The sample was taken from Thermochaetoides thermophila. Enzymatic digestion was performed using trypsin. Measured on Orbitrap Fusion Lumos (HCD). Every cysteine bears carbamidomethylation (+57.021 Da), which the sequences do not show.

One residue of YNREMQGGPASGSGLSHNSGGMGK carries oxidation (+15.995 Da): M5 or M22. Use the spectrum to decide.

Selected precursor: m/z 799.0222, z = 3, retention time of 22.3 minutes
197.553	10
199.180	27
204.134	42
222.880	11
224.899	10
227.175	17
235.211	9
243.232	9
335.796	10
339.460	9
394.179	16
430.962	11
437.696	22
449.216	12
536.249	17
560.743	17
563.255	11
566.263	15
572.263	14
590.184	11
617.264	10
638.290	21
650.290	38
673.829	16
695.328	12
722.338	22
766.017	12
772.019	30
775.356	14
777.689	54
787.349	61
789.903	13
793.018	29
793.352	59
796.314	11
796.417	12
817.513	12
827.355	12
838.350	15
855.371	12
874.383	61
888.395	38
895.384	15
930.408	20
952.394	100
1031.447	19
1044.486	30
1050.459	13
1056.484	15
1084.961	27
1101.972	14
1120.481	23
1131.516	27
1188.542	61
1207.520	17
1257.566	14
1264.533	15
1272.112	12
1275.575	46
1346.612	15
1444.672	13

A modification at M5 accounts for y9 at 874.383, b8 at 952.394 and y13 at 1188.542, whereas one at M22 does not. Localized to M5: YNREM(+15.99)QGGPASGSGLSHNSGGMGK.

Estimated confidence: near certain
Peak assignments: 952.39 [b8]; 874.38 [y9]; 1188.54 [y13]; 787.35 [y8]; 793.35 [prec-NH3 3+]; 777.69 [prec-CH4SO 3+]; 1275.58 [y14]; 204.13 [y2]; 888.40 [b8-CH4SO]; 650.29 [y7]; 1044.49 [y11]; 793.02 [prec-H2O 3+]; 1131.52 [y12]; 1120.48 [b10]; 722.34 [y16 2+]; 437.70 [y9 2+]; 638.29 [y14 2+]; 930.41 [b18 2+]; 1031.45 [b9-H2O]; 1207.52 [b11]; 536.25 [y6]; 560.74 [b10 2+]; 394.18 [y8 2+]; 1264.53 [b12]; 1056.48 [b10-CH4SO]; 895.38 [b7]; 566.26 [y12 2+]; 1346.61 [y15]; 838.35 [b6]; 1257.57 [y14-H2O]; 1050.46 [y22-H2O 2+]; 449.22 [y5]; 563.26 [b4]